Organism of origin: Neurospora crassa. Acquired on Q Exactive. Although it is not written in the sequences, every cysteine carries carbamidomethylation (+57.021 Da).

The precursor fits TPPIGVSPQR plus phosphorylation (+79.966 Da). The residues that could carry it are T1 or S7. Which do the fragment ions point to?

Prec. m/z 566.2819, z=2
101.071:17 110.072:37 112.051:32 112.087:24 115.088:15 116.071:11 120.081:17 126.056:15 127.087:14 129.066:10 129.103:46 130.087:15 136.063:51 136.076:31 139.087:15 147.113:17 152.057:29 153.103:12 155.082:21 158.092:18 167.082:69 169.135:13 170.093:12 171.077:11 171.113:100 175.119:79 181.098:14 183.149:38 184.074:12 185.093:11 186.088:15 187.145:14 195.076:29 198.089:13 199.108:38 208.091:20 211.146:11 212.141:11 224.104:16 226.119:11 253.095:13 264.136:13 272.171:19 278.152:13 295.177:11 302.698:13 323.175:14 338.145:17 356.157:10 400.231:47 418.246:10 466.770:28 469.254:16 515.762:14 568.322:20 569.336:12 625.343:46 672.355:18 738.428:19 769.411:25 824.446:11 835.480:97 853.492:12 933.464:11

The site is S7, and the peptide is written TPPIGVS(+79.97)PQR. Placement on S7 fits b2 at 199.108, y9^2+ at 515.762 and y8 at 933.464; placement on T1 does not.

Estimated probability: 99%
Marked peaks: a2 (171.113), y8-H3PO4 (835.480), y1 (175.119), y3 (400.231), y6-H3PO4 (625.343), b2 (199.108), y9-H3PO4^2+ (466.770), imm. R-NH3 (112.087), y5-H3PO4 (568.322), y7-H3PO4 (738.428), y1-NH3 (158.092), imm. Q (101.071), y4-H3PO4 (469.254), b2-H2O (181.098), y9^2+ (515.762), b3-H2O (278.152), y8 (933.464), y8-H3PO4^2+ (418.246)